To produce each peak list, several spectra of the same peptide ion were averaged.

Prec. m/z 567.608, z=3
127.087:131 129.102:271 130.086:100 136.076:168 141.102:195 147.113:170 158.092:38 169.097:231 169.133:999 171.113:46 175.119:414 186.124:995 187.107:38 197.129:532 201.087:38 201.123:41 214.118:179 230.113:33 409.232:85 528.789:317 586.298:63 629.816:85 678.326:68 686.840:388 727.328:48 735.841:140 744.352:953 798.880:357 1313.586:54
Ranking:
* NVDNSDSYLRQPHR | 99%
Cleavages seen: 7 of 13
Protein: Glutarate 2-hydroxylase (glaH, P76621)
Residues: 142-155
Labelled peaks: 136.076 -> imm(Y) | 158.092 -> y1-NH3 | 175.119 -> y1 | 186.124 -> a2 | 214.118 -> b2 | 409.232 -> y3 | 528.789 -> y8^2 | 586.298 -> y9^2 | 629.816 -> y10^2 | 678.326 -> y11-NH3^2 | 686.840 -> y11^2 | 735.841 -> y12-NH3^2 | 744.352 -> y12^2

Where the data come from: Sample: Escherichia coli. Fragmentation: HCD.